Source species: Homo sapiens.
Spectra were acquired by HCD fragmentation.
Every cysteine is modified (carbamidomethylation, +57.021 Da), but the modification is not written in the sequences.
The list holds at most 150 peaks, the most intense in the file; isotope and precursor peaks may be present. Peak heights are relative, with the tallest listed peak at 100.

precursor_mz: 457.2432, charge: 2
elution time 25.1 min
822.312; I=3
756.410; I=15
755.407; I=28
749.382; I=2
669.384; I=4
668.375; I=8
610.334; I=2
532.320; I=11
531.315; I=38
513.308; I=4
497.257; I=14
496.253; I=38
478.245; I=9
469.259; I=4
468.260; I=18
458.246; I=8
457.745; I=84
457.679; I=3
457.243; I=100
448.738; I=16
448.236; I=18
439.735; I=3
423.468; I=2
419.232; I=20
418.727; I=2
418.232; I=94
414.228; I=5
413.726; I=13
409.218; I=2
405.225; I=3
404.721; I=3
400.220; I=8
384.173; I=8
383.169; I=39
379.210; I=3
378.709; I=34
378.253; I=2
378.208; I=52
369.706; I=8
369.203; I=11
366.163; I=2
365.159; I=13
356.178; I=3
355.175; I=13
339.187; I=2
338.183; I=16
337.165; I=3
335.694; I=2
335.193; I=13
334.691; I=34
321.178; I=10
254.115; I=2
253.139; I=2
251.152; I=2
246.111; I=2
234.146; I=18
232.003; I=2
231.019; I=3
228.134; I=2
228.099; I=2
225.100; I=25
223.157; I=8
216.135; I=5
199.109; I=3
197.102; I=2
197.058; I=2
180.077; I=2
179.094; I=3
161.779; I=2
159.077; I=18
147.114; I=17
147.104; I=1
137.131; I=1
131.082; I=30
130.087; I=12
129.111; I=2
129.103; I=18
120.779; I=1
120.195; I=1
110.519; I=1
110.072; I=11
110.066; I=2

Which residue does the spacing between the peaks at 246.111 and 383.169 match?
The distance between the peaks is 137.058, which fits the residue mass of histidine (H), 137.059.

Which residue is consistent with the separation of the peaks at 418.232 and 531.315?
Observed 113.083, residue mass 113.084, matched to leucine or isoleucine (L/I).

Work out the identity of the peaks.
110.072: imm H, 129.103: y1-H2O, 130.087: y1-NH3, 131.082: a2, 147.114: y1, 159.077: b2, 197.102: int SH-CO, 216.135: y2-H2O, 223.157: int HI-CO, 225.100: int SH, 228.099: b3-H2O, 234.146: y2, 246.111: b3, 251.152: int HI, 321.178: y3, 334.691: y6²⁺, 335.193: y6²⁺ M+1, 335.694: y6²⁺ M+2, 338.183: int SHI, 339.187: int SHI M+1, 355.175: a4, 356.178: a4 M+1, 365.159: b4-H2O, 366.163: b4-H2O M+1, 369.203: y7-H2O²⁺, 369.706: y7-H2O²⁺ M+1, 378.208: y7²⁺, 378.709: y7²⁺ M+1, 379.210: y7²⁺ M+2, 383.169: b4, 384.173: b4 M+1, 400.220: y4-H2O, 404.721: y8-H2O²⁺, 405.225: y8-H2O²⁺ M+1, 409.218: int ASHI, 413.726: y8²⁺, 414.228: y8²⁺ M+1, 418.232: y4, 419.232: y4 M+1, 448.236: p-H2O²⁺, 448.738: p-H2O²⁺ M+1, 457.243: p²⁺, 457.745: p²⁺ M+1, 458.246: p²⁺ M+2, 468.260: a5, 469.259: a5 M+1, 478.245: b5-H2O, 496.253: b5, 497.257: b5 M+1, 513.308: y5-H2O, 531.315: y5, 532.320: y5 M+1, 668.375: y6, 669.384: y6 M+1, 755.407: y7, 756.410: y7 M+1

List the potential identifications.
SASHIPSSK (firm)

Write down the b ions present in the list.
b2, b3, b4 and b5.

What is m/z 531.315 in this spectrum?
Peak at m/z 531.315, assigned y5: the last 5 residues (IPSSK), charge 1+.